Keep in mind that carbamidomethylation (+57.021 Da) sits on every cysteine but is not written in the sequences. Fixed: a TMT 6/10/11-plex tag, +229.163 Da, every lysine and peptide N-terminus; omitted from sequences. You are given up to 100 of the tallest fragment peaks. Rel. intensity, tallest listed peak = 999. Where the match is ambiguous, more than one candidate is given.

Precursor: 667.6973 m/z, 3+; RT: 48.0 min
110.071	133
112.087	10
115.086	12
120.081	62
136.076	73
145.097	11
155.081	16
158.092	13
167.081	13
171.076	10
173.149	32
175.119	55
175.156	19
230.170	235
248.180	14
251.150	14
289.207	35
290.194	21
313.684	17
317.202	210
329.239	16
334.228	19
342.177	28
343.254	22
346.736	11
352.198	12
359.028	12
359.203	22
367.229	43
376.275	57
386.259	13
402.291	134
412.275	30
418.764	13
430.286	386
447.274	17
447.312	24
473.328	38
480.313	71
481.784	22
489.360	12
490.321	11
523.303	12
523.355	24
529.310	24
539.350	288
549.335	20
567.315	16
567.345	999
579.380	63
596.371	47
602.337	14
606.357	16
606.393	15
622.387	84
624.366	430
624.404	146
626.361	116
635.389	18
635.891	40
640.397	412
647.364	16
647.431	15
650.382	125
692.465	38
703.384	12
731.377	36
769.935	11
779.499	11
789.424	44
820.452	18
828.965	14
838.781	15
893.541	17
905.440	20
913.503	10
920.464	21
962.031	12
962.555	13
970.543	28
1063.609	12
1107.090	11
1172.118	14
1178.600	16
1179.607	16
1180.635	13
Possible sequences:
* HIVLSGGSTMYPGLPSR [secure, 99%]
Mods: only the fixed ones
Theoretical neutral mass: 2000.0716 Da
Precursor mass error: -0.8 ppm
Explained intensity: 21%
Cleavages seen: 13 of 16
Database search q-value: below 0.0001
From protein: Actin-related protein 2 (Actr2, P61161)
Species: Mus musculus
Order not shown by the fragments: S8-T9, G13-L14, P15-S16
Annotation:
immonium H 110.071
immonium R-NH3 112.087
immonium Y 136.076
y1-NH3 158.092
y1 175.119
cleaved tag 230.170
b3++ 290.194
y6++ 313.684
y3-NH3 342.177
b4++ 346.736
y3 359.203
b1 367.229
b6++ 418.764
b7++ 447.274
b2 480.313
b8-H2O++ 481.784
y5 529.310
b3 579.380
y6 626.361
b4 692.465
b5 779.499
y7 789.424
b7 893.541
y8 920.464
b8-H2O 962.555
b9-H2O 1063.609

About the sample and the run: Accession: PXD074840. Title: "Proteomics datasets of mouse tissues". organism=Mus musculus. The proteins had been digested by trypsin. The instrument was Orbitrap Exploris 240, and the fragmentation method was HCD.